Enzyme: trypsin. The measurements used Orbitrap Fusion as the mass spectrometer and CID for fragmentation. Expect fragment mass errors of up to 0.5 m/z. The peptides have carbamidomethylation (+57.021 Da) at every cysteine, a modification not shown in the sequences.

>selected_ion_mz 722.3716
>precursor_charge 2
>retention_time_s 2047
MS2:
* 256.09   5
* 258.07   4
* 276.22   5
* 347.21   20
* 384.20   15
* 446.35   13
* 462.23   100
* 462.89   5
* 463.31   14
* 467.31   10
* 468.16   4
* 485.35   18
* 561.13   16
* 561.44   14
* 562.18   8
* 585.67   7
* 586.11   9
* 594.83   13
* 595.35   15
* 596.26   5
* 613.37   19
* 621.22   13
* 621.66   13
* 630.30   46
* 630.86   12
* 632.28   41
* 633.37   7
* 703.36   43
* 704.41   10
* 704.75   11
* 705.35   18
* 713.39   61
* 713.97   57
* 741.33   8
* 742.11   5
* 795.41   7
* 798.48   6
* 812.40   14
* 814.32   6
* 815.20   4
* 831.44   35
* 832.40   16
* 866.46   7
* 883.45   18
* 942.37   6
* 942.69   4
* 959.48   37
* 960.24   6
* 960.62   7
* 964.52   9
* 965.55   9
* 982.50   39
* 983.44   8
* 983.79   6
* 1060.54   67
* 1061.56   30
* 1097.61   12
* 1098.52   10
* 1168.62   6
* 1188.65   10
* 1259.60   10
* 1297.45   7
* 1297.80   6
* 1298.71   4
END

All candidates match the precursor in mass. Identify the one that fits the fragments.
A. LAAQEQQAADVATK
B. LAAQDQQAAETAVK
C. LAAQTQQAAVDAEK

C, i.e. LAAQTQQAAVDAEK. Matching the b and y ions to the spectrum gives 8 for A, 8 for B and 24 for C.

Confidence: firm
Fragment ions: 256.09 b3, 258.07 y2-H2O, 276.22 y2, 347.21 y3, 384.20 b4, 462.23 y4, 467.31 b5-H2O, 485.35 b5, 561.44 y5, 594.83 y11^2+, 595.35 b6-H2O, 613.37 b6, 630.30 y12^2+, 632.28 y6, 633.37 y6 M+1, 703.36 y7, 704.41 y7 M+1, 713.39 p-H2O^2+, 741.33 b7, 795.41 b8-NH3, 812.40 b8, 814.32 y8-NH3, 815.20 y8-NH3 M+1, 831.44 y8, 832.40 y8 M+1, 866.46 b9-NH3, 883.45 b9, 942.37 y9-NH3, 959.48 y9, 964.52 b10-H2O, 982.50 b10, 983.44 b10 M+1, 1060.54 y10, 1061.56 y10 M+1, 1097.61 b11, 1098.52 b11 M+1, 1168.62 b12, 1188.65 y11, 1259.60 y12, 1297.80 b13, 1298.71 b13 M+1